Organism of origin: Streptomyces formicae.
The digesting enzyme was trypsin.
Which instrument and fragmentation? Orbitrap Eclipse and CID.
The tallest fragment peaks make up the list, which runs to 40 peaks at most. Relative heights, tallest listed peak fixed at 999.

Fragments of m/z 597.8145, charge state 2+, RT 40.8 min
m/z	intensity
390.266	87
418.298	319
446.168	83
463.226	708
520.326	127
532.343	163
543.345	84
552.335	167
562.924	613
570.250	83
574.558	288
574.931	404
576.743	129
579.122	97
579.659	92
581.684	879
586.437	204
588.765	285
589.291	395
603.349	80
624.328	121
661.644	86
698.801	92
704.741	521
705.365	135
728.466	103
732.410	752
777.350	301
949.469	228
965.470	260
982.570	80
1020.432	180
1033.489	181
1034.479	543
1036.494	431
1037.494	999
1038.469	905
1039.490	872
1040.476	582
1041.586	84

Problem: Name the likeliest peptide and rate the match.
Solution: [TMTpro]-LNAEGC[Carbamidomethyl]AR
Confidence: 99%
Lower-ranked matches: nothing close

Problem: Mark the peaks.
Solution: 463.23 y4, 777.35 y7, 418.30 b1, 532.34 b2, 732.41 b4, 949.47 b6, 446.17 y4-NH3, 589.29 p-NH3^2+

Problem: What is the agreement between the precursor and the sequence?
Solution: We calculate m/z 597.8146, so the error is -0.3 ppm.

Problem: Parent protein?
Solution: Phosphoribosyl isomerase A (priA, A0A291Q6C7), residues 155 to 162.